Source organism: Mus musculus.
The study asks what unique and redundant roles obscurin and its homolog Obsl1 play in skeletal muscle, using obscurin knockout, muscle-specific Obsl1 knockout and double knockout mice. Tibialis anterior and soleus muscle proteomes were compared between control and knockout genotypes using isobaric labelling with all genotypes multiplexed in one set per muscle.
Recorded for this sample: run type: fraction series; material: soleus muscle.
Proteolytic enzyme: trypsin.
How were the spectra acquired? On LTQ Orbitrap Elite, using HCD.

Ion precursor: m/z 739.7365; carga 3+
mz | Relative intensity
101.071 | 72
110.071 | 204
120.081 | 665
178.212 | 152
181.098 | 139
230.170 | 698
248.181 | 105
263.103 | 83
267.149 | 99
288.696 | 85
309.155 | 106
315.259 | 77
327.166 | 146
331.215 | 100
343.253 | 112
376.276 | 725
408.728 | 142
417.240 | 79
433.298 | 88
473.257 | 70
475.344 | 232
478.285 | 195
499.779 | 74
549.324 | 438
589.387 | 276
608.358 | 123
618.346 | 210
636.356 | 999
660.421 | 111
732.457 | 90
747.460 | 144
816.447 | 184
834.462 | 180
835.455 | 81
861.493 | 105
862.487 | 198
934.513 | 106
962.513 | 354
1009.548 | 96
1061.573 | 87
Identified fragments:
376.276 → y1
475.344 → y2
589.387 → y3
660.421 → y4
747.460 → y5
862.487 → y6
1009.548 → y7
331.215 → b1
478.285 → b2
549.324 → b3
636.356 → b4
834.462 → b6
962.513 → b7
1061.573 → b8
618.346 → b4-H2O
816.447 → b6-H2O
608.358 → a4
934.513 → a7
263.103 → FD internal
309.155 → PTQ-H2O internal
327.166 → PTQ internal
101.071 → Imm-Q
120.081 → Imm-F
230.170 → whole tag
Candidate: (+229.16)-TFASPTQVFFDSANVK(+229.16)
Confidence: very strong
Calculated mass: 2216.1883 Da
Explained intensity: 79%
Cleavages seen: 14 of 15
Measured neutral mass: 2216.188 Da